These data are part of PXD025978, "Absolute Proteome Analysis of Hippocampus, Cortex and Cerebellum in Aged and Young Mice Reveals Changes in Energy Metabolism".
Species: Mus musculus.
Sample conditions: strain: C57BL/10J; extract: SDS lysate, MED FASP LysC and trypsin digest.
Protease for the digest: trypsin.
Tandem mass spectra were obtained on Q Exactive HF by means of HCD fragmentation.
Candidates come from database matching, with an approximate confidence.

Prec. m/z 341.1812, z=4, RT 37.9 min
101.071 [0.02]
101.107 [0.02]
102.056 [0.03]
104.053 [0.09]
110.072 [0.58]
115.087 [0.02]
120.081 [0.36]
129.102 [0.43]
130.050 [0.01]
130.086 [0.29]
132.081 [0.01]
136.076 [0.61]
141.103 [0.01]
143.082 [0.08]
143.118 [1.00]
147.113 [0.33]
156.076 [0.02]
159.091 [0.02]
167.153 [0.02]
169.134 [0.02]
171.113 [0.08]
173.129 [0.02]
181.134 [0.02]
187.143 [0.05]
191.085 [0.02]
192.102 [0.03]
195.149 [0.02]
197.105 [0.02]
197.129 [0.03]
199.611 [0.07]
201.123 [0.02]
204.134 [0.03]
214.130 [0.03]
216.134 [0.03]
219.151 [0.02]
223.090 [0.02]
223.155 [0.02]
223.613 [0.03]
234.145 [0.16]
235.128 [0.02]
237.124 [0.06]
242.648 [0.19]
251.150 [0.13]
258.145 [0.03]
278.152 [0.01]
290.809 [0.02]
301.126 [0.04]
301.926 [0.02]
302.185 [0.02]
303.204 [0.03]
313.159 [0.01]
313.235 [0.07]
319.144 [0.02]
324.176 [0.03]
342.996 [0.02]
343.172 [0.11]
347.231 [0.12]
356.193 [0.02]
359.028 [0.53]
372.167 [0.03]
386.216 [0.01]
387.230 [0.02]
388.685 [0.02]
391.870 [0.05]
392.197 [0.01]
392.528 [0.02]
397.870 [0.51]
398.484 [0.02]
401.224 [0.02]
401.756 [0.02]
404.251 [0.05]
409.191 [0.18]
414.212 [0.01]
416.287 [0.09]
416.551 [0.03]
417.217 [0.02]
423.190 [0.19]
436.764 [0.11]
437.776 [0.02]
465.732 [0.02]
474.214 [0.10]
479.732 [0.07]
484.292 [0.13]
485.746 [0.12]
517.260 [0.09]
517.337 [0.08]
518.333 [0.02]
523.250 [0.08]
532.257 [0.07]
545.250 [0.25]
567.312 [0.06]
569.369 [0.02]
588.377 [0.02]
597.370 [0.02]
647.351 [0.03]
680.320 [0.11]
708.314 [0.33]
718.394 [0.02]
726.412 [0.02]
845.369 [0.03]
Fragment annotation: y1 = 147.113; y2 = 234.145; y3 = 347.231; y4 = 484.292; y4++ = 242.648; y5 = 647.351; y5++ = 324.176; y6 = 718.394; y10+++ = 397.870; b2 = 171.113; y1-H2O = 129.102; y1-NH3 = 130.086; y2-H2O = 216.134; a2 = 143.118; int. LS-CO = 173.129; int. LS = 201.123; int. GR = 214.130; int. HL-CO = 223.155; int. HL = 251.150; int. GRE = 343.172; int. AYH = 372.167; int. YHL = 414.212; int. GREM = 474.214; immonium K = 101.107; immonium E = 102.056; immonium M = 104.053; immonium H = 110.072; immonium Y = 136.076
Putative peptide: GIGREMAYHLSK, probability 99%
Modified residues: none; Chemical formula: C59H96N18O17S; Explained intensity: 56%; Backbone bonds with an ion: 7 of 11; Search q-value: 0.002; Organism: Mus musculus; Order not fixed by the main ion series: G1-I2, G3-M6